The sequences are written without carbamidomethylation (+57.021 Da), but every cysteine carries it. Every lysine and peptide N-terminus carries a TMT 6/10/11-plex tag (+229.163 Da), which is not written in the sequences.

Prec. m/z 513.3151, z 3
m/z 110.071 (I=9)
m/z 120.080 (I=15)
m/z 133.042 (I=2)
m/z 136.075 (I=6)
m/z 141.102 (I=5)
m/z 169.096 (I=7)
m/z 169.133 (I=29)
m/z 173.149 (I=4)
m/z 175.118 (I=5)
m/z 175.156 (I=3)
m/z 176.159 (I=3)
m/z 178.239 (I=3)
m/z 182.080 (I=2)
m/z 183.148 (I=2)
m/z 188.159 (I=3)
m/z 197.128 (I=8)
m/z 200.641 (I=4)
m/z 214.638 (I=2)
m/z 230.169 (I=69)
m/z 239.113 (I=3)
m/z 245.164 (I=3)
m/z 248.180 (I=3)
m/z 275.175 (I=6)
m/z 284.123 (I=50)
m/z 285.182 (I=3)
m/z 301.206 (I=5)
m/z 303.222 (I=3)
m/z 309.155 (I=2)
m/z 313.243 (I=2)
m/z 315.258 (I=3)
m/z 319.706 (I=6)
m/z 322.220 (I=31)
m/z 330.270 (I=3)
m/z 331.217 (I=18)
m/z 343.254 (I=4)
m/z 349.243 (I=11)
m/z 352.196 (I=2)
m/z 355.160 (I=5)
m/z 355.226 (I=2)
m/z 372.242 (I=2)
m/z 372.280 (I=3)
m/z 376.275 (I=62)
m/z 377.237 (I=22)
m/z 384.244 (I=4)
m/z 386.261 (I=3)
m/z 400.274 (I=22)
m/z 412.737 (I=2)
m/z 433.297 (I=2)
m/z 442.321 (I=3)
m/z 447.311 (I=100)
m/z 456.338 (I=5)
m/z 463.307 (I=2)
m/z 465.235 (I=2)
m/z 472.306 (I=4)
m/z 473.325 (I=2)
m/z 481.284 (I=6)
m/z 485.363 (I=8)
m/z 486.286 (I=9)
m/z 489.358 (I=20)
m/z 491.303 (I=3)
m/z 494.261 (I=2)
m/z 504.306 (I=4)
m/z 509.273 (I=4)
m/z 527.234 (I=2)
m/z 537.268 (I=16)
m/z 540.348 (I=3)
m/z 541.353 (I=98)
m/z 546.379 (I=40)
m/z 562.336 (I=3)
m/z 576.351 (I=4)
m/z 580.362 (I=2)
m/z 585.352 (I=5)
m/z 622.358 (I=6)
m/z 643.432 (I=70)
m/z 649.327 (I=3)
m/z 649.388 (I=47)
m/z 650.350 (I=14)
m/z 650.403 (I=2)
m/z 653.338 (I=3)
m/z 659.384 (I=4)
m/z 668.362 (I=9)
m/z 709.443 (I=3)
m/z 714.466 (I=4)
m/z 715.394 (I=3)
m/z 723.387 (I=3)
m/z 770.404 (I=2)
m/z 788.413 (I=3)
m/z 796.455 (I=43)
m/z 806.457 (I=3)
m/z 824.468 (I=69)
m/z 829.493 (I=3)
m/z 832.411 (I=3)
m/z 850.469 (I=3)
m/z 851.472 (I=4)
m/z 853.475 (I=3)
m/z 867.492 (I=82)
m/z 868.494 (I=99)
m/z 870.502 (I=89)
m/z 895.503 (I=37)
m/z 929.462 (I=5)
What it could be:
1. TPLPADAPVAK, confident
PTMs: only the fixed ones; Elemental formula: C65[13C]8H122N14[15N]2O19; Theoretical neutral mass: 1536.9281 Da; Precursor mass error: -3.0 ppm; Intensity explained: 48%; Bonds covered: 8 of 10; Protein's organism: Felis catus; Neutral mass: 1536.923 Da; Order not fixed by the main ion series: P2-L3, P4-A5
Labelled peaks: 230.169 = cleaved tag, 284.123 = internal PAD, 303.222 = a1, 322.220 = y4^2, 331.217 = b1, 355.160 = internal PADA, 376.275 = y1, 400.274 = a2, 447.311 = y2, 494.261 = internal PLPAD, 541.353 = b3, 546.379 = y3, 643.432 = y4, 709.443 = b5, 714.466 = y5, 806.457 = b6-18, 824.468 = b6, 829.493 = y6, 895.503 = b7

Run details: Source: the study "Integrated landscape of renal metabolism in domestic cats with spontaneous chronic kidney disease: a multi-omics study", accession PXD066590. Taxonomy: Felis catus. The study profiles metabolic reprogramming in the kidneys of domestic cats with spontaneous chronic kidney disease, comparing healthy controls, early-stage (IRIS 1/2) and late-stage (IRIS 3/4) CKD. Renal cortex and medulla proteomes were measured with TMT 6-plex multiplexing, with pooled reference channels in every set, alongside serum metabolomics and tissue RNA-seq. Digestion of the proteins employed trypsin. The measurements were made on Orbitrap Fusion Lumos.